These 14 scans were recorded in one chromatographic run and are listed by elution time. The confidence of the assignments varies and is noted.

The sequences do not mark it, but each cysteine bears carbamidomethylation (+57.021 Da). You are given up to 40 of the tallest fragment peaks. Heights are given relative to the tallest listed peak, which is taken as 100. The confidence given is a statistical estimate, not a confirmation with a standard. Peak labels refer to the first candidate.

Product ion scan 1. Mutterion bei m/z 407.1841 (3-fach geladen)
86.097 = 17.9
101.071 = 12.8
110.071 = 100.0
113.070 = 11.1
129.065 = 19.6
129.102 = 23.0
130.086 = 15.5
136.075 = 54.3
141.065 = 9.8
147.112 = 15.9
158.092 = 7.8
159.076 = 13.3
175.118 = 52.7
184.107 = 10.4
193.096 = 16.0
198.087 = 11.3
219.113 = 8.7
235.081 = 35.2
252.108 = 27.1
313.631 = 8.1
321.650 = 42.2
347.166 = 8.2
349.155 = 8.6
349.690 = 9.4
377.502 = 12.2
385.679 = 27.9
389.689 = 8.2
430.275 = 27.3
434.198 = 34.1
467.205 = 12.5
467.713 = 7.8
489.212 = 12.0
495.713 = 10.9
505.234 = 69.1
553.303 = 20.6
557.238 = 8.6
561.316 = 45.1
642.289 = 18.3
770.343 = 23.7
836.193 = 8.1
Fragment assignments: 175.118: y1 +R, 347.166: y3 +GD, 434.198: y4 +S, 505.234: y5 +A, 642.289: y6 +H, 321.650: y6(2+), 770.343: y8 +GA, 385.679: y8(2+), 467.205: y9(2+) +Y, 129.065: b2 +AG, 158.092: y1-NH3, 489.212: b6-H2O, 349.155: b8-H2O(2+), 101.071: a2, 141.065: internal GT-H2O, 159.076: internal GT, 110.071: imm. H, 136.075: imm. Y
Peptide call: AGTGYGAHASGDR
Confidence: confident, 99%
Modified residues: none
Chemical formula: C49H74N18O19
Bonds covered: 8 of 12
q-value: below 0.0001
Species: Nitrospira moscoviensis
Neutral mass: 1218.530 Da

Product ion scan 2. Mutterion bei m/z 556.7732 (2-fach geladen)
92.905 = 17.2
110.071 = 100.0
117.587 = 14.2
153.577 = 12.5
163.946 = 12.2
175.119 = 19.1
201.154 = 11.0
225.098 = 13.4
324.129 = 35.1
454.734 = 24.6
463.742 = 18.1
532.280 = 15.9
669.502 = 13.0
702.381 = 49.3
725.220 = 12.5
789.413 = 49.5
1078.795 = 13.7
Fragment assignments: 175.119: y1 +R, 532.280: y6, 702.381: y8 +GL, 789.413: y9 +S, 463.742: y10(2+) +H, 324.129: b3 +DAH, 454.734: y10-H2O(2+), 225.098: internal HS, 110.071: imm. H
Peptide call: DAHSGLTGGAAR
Confidence: probable, 90%
Modified residues: none
Chemical formula: C44H73N17O17
Bonds covered: 5 of 11
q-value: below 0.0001
Species: Nitrospira moscoviensis
Neutral mass: 1111.532 Da

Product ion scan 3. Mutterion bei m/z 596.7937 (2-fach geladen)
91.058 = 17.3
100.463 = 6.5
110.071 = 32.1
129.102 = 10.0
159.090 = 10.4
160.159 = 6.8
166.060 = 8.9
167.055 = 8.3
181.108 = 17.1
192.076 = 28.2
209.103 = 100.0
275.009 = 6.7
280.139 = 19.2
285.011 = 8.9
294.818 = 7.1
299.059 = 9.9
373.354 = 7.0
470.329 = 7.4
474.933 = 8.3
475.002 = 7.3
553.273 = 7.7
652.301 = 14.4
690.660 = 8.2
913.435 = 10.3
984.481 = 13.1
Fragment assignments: 913.435: y8, 984.481: y9 +A, 209.103: b2 +AH, 280.139: b3 +A, 652.301: b7, 129.102: y1-H2O, 181.108: a2, 110.071: imm. H, 159.090: imm. W
Peptide call: AHAGISDAHWK
Confidence: probable, 90%
Modified residues: none
Chemical formula: C53H77N17O15
Bonds covered: 3 of 10
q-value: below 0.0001
Species: Nitrospira moscoviensis
Neutral mass: 1191.573 Da

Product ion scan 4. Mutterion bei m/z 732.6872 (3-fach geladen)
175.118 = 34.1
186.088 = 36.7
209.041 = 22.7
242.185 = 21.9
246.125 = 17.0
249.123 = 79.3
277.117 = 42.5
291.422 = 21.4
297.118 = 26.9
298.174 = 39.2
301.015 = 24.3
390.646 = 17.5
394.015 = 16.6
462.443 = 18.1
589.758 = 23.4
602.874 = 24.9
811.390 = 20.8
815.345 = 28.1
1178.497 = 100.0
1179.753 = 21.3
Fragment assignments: 175.118: y1 +R, 815.345: y6, 1178.497: y9 +PHE, 589.758: y9(2+), 811.390: y13(2+), 277.117: b2 +FE, 249.123: a2, 186.088: internal GQ, 242.185: internal IK
Peptide call: FEGQLTTIKPHEGYPCYR
Confidence: probable, 90%
Modified residues: only the fixed ones
Chemical formula: C99H146N26O29S
Bonds covered: 5 of 17
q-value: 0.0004
Species: Nitrospira moscoviensis
Neutral mass: 2195.040 Da

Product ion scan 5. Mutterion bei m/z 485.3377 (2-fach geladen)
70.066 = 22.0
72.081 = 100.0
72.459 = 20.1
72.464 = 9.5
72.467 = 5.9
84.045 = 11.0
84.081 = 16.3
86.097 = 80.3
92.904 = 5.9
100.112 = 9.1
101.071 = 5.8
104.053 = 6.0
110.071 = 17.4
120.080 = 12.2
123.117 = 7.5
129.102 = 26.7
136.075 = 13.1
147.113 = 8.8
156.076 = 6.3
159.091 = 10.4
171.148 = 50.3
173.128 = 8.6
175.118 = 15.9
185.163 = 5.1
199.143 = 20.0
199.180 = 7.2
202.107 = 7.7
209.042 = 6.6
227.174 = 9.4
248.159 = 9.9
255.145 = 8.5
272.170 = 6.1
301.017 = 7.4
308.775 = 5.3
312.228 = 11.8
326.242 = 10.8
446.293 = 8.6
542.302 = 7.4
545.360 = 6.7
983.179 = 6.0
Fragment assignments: 147.113: y1 +K, 248.159: y2 +T, 446.293: y4 +VV, 545.360: y5 +V, 199.143: b2 +VV, 312.228: b3 +L, 129.102: y1-H2O, 171.148: a2, 199.180: internal LL-CO, 227.174: internal LL, 326.242: internal VLL, 72.081: imm. V, 84.081: imm. K-NH3, 86.097: imm. L/I
Peptide call: VVLLVVVTK
Confidence: confident, 99%
Modified residues: none
Chemical formula: C47H88N10O11
Bonds covered: 6 of 8
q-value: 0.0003
Species: Nitrospira moscoviensis
Neutral mass: 968.661 Da

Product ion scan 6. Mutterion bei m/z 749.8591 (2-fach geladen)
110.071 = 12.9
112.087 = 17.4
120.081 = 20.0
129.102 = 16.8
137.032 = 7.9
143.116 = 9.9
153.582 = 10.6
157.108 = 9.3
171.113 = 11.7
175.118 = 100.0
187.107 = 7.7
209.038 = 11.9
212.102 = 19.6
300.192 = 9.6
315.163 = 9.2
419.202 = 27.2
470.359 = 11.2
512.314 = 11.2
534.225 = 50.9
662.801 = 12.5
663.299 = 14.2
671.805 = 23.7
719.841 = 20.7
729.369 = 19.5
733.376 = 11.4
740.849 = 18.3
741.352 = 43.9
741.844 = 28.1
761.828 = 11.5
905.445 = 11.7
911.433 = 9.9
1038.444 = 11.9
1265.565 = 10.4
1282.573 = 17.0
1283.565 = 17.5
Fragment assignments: 175.118: y1 +R, 671.805: y10(2+), 419.202: b3 +RFD, 534.225: b4 +D, 662.801: b10(2+), 157.108: y1-H2O, 663.299: y10-NH3(2+), 740.849: prec-H2O(2+), 741.352: prec-NH3(2+), 112.087: imm. R-NH3, 120.081: imm. F
Peptide call: RFDDFLNEMRR
Confidence: probable, 90%
Modified residues: none
Chemical formula: C64H99N21O19S
Bonds covered: 4 of 10
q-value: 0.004
Species: Nitrospira moscoviensis
Neutral mass: 1497.704 Da

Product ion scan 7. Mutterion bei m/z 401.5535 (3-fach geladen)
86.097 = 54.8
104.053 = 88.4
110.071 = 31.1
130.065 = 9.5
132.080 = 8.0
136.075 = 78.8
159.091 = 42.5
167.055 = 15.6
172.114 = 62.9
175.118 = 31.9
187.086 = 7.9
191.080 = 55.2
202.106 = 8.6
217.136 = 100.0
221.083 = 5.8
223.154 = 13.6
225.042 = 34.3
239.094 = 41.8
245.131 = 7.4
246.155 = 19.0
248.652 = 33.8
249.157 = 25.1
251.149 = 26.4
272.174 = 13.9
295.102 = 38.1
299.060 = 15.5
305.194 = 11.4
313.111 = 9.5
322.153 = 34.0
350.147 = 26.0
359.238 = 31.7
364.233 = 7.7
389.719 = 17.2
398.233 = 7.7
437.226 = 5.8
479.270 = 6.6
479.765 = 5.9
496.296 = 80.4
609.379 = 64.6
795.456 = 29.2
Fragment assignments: 175.118: y1 +R, 246.155: y2 +A, 359.238: y3 +I, 496.296: y4 +H, 248.652: y4(2+), 609.379: y5 +I, 305.194: y5(2+), 795.456: y6 +W, 398.233: y6(2+), 479.765: y7(2+) +Y, 245.131: b2 +MI, 479.270: y4-NH3, 389.719: y6-NH3(2+), 217.136: a2, 223.154: internal IH-CO, 251.149: internal IH, 322.153: internal YW-CO, 350.147: internal YW, 364.233: internal IHI, 437.226: internal WIH, 86.097: imm. L/I, 104.053: imm. M, 110.071: imm. H, 136.075: imm. Y, 159.091: imm. W
Peptide call: MIYWIHIAR
Confidence: confident, 99%
Modified residues: none
Chemical formula: C58H87N15O11S
Bonds covered: 7 of 8
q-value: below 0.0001
Species: Nitrospira moscoviensis
Neutral mass: 1201.639 Da

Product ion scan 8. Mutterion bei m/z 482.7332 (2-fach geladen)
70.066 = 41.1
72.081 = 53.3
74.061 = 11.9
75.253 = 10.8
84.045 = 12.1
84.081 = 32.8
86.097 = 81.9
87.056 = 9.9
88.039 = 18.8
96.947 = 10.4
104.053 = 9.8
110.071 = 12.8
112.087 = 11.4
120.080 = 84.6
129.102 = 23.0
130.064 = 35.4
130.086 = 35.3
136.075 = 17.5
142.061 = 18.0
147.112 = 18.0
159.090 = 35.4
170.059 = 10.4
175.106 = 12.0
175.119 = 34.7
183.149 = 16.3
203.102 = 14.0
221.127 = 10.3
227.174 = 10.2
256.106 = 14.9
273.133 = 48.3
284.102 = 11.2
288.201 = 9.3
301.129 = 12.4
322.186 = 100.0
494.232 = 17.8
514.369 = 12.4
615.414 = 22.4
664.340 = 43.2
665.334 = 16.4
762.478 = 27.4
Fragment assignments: 175.119: y1 +R, 322.186: y2 +F, 494.232: y4 +GD, 664.340: y6 +GI, 301.129: b2 +NW, 284.102: b2-NH3, 87.056: a1, 273.133: a2, 86.097: imm. L/I, 88.039: imm. D, 112.087: imm. R-NH3, 120.080: imm. F, 159.090: imm. W
Peptide call: NWGIGDFR
Confidence: confident, 99%
Modified residues: none
Chemical formula: C44H61N13O12
Bonds covered: 4 of 7
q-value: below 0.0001
Species: Nitrospira moscoviensis
Neutral mass: 963.452 Da

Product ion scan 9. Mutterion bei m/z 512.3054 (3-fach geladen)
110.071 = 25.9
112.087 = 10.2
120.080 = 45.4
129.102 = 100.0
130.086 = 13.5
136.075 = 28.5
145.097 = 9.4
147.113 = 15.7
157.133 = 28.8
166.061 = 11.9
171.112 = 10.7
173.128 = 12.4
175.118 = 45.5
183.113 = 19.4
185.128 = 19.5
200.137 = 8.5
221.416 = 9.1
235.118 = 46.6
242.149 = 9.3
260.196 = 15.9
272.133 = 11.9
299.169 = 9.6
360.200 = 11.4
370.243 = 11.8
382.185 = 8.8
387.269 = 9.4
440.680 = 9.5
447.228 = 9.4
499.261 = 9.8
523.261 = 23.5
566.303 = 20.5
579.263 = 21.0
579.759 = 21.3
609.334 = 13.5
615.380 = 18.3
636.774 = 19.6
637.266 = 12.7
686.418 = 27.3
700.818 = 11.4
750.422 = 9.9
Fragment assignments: 147.113: y1 +K, 260.196: y2 +L, 615.380: y5 +NIQ, 686.418: y6 +A, 185.128: b2 +LA, 566.303: b5 +PHF, 750.422: b7 +IA, 129.102: y1-H2O, 130.086: y1-NH3, 370.243: y3-H2O, 157.133: a2, 242.149: internal AVA, 299.169: internal ANI, 382.185: internal PHF, 110.071: imm. H, 120.080: imm. F
Peptide call: LAPHFIAVANIQLK
Confidence: confident, 99%
Modified residues: none
Chemical formula: C73H119N19O17
Bonds covered: 7 of 13
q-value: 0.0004
Species: Nitrospira moscoviensis
Neutral mass: 1533.894 Da

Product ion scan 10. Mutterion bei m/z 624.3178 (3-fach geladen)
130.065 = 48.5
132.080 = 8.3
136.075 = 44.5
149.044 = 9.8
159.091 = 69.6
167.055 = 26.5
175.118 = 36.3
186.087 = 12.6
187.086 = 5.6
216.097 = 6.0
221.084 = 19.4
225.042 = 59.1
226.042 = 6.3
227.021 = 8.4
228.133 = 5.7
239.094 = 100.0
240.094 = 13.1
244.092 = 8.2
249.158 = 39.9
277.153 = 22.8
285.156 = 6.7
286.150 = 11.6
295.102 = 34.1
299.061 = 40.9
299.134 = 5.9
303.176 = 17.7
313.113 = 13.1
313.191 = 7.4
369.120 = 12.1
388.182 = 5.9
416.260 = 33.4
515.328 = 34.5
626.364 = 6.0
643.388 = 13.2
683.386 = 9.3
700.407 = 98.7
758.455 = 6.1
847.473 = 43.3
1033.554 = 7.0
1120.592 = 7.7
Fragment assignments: 175.118: y1 +R, 303.176: y2 +Q, 416.260: y3 +I, 515.328: y4 +V, 643.388: y5 +Q, 700.407: y6 +G, 847.473: y7 +F, 1033.554: y8 +W, 1120.592: y9 +S, 277.153: b2 +LY, 286.150: y2-NH3, 626.364: y5-NH3, 683.386: y6-NH3, 249.158: a2, 186.087: internal GQ, 216.097: internal SQ, 228.133: internal QV, 285.156: internal GQV, 388.182: internal ASQT, 136.075: imm. Y, 159.091: imm. W
Peptide call: LYASQTSSWFGQVIQR
Confidence: confident, 99%
Modified residues: none
Chemical formula: C85H127N23O25
Bonds covered: 10 of 15
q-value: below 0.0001
Species: Nitrospira moscoviensis
Neutral mass: 1869.932 Da

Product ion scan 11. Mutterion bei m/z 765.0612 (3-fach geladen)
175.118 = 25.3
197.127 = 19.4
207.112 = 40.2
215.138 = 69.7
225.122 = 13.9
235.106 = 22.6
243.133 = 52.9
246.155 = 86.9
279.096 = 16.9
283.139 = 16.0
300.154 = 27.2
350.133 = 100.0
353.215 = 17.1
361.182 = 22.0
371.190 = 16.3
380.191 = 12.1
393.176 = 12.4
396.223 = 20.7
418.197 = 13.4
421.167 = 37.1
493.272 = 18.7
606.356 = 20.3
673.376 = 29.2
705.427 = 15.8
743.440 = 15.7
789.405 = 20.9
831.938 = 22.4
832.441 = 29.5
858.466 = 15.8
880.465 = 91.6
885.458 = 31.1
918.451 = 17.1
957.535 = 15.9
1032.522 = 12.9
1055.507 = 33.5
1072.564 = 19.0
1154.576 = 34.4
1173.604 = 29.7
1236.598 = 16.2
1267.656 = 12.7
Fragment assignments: 175.118: y1 +R, 246.155: y2 +A, 361.182: y3 +D, 789.405: y7, 918.451: y8 +E, 1055.507: y9 +H, 1154.576: y10 +V, 1267.656: y11 +I, 831.938: y16(2+), 880.465: y17(2+) +P, 235.106: b2 +AY, 350.133: b3 +D, 421.167: b4 +A, 207.112: a2, 393.176: a4, 279.096: internal YD, 283.139: internal PGGA, 380.191: internal PPGGA, 396.223: internal PGGAL, 493.272: internal PPGGAL, 832.441: y16(2+)+i
Peptide call: AYDALPPGGALIVHESLIDDAR
Confidence: confident, 99%
Modified residues: none
Chemical formula: C102H161N27O33
Bonds covered: 13 of 21
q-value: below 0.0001
Species: Nitrospira moscoviensis
Neutral mass: 2292.162 Da
Likely interfering peptide: EIGVMPEHPGPPPENNQGFFPDHLFTR, charge 4, m/z 765.61; its peaks: 243.133: b2, 300.154: b3, 673.376: y5, 885.458: y7, 1032.522: y8

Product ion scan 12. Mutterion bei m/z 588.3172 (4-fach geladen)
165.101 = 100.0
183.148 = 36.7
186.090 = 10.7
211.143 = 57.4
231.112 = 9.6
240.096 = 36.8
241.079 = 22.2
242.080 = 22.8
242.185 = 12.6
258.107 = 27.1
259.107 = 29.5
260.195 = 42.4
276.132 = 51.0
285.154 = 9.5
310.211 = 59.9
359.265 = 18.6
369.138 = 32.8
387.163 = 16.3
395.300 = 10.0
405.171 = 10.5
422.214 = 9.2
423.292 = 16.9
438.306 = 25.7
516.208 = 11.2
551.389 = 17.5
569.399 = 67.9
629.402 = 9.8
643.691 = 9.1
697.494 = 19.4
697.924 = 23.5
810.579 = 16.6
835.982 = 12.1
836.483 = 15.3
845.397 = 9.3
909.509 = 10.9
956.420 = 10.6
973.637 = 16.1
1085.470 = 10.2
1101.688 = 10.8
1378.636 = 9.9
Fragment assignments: 260.195: y2 +LK, 359.265: y3 +V, 569.399: y5 +PL, 697.494: y6 +K, 810.579: y7 +L, 973.637: y8 +Y, 1101.688: y9 +Q, 629.402: y11(2+) +GV, 697.924: y12(2+) +H, 835.982: y14(2+) +FE, 909.509: y15(2+) +F, 276.132: b2 +FQ, 405.171: b3 +E, 956.420: b7, 242.185: y2-H2O, 259.107: b2-NH3, 387.163: b3-H2O, 516.208: b4-NH3, 285.154: internal GVQ, 310.211: internal PLV, 422.214: internal HGVQ, 423.292: internal PLVL, 438.306: internal KPLV, 836.483: y14(2+)+i
Peptide call: FQEQFFEHGVQYLKPLVLK
Confidence: confident, 99%
Modified residues: none
Chemical formula: C114H168N26O28
Bonds covered: 13 of 18
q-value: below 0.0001
Species: Nitrospira moscoviensis
Neutral mass: 2349.240 Da

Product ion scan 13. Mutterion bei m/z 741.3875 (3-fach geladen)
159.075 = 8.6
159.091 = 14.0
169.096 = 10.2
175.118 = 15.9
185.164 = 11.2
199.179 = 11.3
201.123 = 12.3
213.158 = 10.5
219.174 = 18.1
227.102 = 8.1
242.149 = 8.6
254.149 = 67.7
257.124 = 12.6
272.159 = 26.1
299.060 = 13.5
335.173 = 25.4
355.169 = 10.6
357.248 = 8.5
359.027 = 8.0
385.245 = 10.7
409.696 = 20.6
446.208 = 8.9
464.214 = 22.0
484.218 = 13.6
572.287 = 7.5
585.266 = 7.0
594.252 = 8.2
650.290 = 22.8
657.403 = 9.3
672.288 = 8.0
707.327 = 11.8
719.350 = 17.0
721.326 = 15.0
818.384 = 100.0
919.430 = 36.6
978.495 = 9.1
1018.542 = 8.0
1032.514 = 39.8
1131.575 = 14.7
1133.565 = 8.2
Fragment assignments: 335.173: y3 +GMK, 464.214: y4 +E, 650.290: y5 +W, 721.326: y6 +A, 818.384: y7 +P, 409.696: y7(2+), 919.430: y8 +T, 1032.514: y9 +L, 1131.575: y10 +V, 159.075: b2 +AS, 272.159: b3 +L, 385.245: b4 +L, 978.495: b10, 446.208: y4-H2O, 254.149: b3-H2O, 357.248: a4, 169.096: internal PA, 185.164: internal LV-CO, 201.123: internal SL, 213.158: internal LV, 242.149: internal QL, 257.124: internal GAQ, 484.218: internal PAWE, 159.091: imm. W
Peptide call: ASLLSSYGAQLVLTPAWEGMK
Confidence: confident, 99%
Modified residues: none
Chemical formula: C101H160N24O30S
Bonds covered: 12 of 20
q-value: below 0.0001
Species: Nitrospira moscoviensis
Neutral mass: 2221.141 Da

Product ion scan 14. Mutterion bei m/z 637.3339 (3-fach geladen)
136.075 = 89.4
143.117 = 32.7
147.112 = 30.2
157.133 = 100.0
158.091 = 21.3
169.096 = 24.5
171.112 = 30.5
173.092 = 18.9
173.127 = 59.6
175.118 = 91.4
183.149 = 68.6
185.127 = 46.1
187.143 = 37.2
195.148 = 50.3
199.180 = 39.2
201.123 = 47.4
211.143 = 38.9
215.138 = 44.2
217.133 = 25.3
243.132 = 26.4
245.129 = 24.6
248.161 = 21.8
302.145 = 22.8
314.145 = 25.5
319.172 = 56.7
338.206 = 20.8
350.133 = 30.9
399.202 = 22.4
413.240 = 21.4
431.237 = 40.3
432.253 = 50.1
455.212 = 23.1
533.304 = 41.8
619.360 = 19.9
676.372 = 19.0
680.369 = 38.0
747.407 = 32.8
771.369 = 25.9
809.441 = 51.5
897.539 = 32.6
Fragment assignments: 147.112: y1 +K, 248.161: y2 +T, 809.441: y7, 185.127: b2 +AL, 157.133: a2, 350.133: internal ADY, 136.075: imm. Y
Peptide call: ALSGGGMLATEIADYLVTK
Confidence: possible, 60%
Neutral mass: 1908.980 Da

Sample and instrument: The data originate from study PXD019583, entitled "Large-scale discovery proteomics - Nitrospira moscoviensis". The sample was sourced from Nitrospira moscoviensis. Peptides were produced with trypsin as the protease. MS used: Q Exactive.